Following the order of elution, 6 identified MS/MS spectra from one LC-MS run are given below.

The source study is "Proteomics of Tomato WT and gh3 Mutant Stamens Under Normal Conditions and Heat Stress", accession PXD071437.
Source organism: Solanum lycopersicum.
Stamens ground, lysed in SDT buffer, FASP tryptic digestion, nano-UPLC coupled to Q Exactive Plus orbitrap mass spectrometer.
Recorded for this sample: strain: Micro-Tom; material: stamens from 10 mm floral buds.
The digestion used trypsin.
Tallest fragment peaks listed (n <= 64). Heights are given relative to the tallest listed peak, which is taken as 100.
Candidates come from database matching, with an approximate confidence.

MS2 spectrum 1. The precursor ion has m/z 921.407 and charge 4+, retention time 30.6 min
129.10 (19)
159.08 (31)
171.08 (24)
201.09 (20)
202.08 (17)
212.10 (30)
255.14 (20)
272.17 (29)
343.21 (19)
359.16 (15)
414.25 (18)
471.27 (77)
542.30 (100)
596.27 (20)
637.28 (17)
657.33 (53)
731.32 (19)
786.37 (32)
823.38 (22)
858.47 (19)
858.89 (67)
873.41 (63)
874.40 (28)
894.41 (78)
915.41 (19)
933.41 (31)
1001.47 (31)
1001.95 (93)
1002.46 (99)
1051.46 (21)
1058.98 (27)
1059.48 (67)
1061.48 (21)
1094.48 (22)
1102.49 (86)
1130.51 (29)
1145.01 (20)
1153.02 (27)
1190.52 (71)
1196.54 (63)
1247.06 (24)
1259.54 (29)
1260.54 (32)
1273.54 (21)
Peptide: ASAETEKTDGAETSTSNSQAAEEKEEQSEDAGAAPR, probability 99%
Mods: none
Labelled peaks:
m/z 159.08: b2
m/z 201.09: int(AE)
m/z 202.08: int(SN)
m/z 212.10: b3-H2O
m/z 255.14: y2-NH3
m/z 272.17: y2
m/z 343.21: y3
m/z 359.16: b4
m/z 414.25: y4
m/z 471.27: y5
m/z 542.30: y6
m/z 637.28: b13-H2O++
m/z 657.33: y7
m/z 731.32: b15-H2O++
m/z 786.37: y8
m/z 823.38: y15++
m/z 858.89: y16++
m/z 873.41: y9
m/z 894.41: y17++
m/z 915.41: b9-H2O
m/z 933.41: b9
m/z 1001.47: y10
m/z 1001.95: y19++
m/z 1058.98: y20++
m/z 1059.48: y20++ 13C
m/z 1061.48: b11
m/z 1102.49: y21++
m/z 1130.51: y11
m/z 1153.02: y22++
m/z 1190.52: b12
m/z 1196.54: y23++
m/z 1247.06: y24++
m/z 1259.54: y12
m/z 1260.54: y12 13C
m/z 1273.54: b13-H2O

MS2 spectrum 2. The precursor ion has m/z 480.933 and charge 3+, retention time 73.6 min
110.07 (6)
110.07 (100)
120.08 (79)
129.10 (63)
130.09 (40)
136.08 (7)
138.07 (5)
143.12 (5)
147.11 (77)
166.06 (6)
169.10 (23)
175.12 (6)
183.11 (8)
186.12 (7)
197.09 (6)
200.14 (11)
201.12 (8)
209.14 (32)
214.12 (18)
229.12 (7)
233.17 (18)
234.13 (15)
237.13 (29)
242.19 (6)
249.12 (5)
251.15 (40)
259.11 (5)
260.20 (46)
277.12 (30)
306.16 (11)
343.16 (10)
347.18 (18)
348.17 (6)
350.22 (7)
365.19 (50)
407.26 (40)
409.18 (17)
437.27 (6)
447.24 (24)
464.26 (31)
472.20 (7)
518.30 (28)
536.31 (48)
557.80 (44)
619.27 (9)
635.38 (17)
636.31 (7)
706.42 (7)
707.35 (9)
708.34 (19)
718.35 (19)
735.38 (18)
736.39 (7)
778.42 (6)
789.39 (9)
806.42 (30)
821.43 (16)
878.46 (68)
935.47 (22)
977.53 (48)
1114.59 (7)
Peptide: VNLHVGDAVEFLK, probability 99%
Mods: none
Taxon: Solanum lycopersicum
Labelled peaks:
m/z 110.07: Imm-H
m/z 120.08: Imm-F
m/z 129.10: y1-H2O
m/z 130.09: y1-NH3
m/z 147.11: y1
m/z 186.12: a2
m/z 197.09: b2-NH3
m/z 201.12: int(VE-CO)
m/z 209.14: int(HV-CO)
m/z 214.12: b2
m/z 229.12: int(VE)
m/z 237.13: int(HV)
m/z 242.19: y2-H2O
m/z 249.12: int(EF-CO)
m/z 251.15: int(LH)
m/z 259.11: int(EF-H2O)
m/z 260.20: y2
m/z 277.12: int(EF)
m/z 343.16: int(VGDA)
m/z 350.22: int(LHV)
m/z 365.19: int(NLH)
m/z 407.26: y3
m/z 409.18: int(HVGD)
m/z 447.24: b4-NH3
m/z 464.26: b4
m/z 518.30: y4-H2O
m/z 536.31: y4
m/z 557.80: y10++
m/z 635.38: y5
m/z 706.42: y6
m/z 718.35: b7-NH3
m/z 735.38: b7
m/z 778.42: a8
m/z 789.39: b8-NH3
m/z 806.42: b8
m/z 878.46: y8
m/z 977.53: y9
m/z 1114.59: y10

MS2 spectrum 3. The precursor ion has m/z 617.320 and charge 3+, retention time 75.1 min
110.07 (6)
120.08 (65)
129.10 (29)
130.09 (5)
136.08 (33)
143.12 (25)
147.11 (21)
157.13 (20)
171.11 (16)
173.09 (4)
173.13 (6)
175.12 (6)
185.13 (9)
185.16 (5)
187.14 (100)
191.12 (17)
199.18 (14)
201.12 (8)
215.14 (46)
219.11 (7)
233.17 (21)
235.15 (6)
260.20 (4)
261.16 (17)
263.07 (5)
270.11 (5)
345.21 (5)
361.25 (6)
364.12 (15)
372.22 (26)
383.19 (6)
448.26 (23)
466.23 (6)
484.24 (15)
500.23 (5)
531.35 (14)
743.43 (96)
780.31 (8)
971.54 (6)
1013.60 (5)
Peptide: TILSSETM[+15.9949]DIPDGITIK, probability 90%
Mods: oxidation on M8
Labelled peaks:
m/z 129.10: y1-H2O
m/z 130.09: y1-NH3
m/z 143.12: int(GI-CO)
m/z 147.11: y1
m/z 171.11: int(GI)
m/z 173.13: int(LS-CO)
m/z 187.14: a2
m/z 201.12: int(LS)
m/z 215.14: b2
m/z 260.20: y2
m/z 263.07: int(M[+15.9949]D)
m/z 270.11: int(PDG)
m/z 361.25: y3
m/z 364.12: int(TM[+15.9949]D)
m/z 372.22: y7++
m/z 383.19: int(IPDG)
m/z 484.24: int(PDGIT)
m/z 531.35: y5
m/z 743.43: y7
m/z 971.54: y9

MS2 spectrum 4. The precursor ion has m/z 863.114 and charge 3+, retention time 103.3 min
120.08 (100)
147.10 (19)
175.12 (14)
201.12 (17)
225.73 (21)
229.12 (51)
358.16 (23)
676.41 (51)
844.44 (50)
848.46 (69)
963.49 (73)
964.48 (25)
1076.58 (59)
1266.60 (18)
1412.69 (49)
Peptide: LDEFVANHPELFVIDGDFIQLR, probability 90%
Mods: none
Taxon: Solanum lycopersicum
Labelled peaks:
m/z 120.08: Imm-F
m/z 175.12: y1
m/z 201.12: a2
m/z 229.12: b2
m/z 358.16: b3
m/z 676.41: y5
m/z 848.46: y7
m/z 963.49: y8
m/z 1076.58: y9
m/z 1412.69: b12

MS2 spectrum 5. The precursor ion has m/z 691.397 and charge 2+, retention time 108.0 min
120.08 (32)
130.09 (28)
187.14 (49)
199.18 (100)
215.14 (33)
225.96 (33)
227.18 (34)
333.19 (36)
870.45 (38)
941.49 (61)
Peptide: LLTLAAVYGFWK, probability 90%
Mods: none
Labelled peaks:
m/z 120.08: Imm-F
m/z 130.09: y1-NH3
m/z 187.14: int(LT-CO)
m/z 199.18: a2
m/z 215.14: int(LT)
m/z 227.18: b2
m/z 333.19: y2
m/z 870.45: y7
m/z 941.49: y8

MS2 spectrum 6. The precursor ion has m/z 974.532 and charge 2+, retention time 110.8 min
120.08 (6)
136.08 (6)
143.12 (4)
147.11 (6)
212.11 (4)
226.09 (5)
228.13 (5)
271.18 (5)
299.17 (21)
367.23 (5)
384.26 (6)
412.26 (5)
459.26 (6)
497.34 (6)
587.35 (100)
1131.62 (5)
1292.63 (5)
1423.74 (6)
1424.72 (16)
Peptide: GLGALIYEGSWTIPPVFK, probability 90%
Mods: none
Taxon: Solanum lycopersicum
Labelled peaks:
m/z 120.08: Imm-F
m/z 136.08: Imm-Y
m/z 143.12: a2
m/z 147.11: y1
m/z 228.13: b3
m/z 271.18: a4
m/z 299.17: b4
m/z 384.26: a5
m/z 412.26: b5
m/z 587.35: y5
m/z 1131.62: y10
m/z 1423.74: y12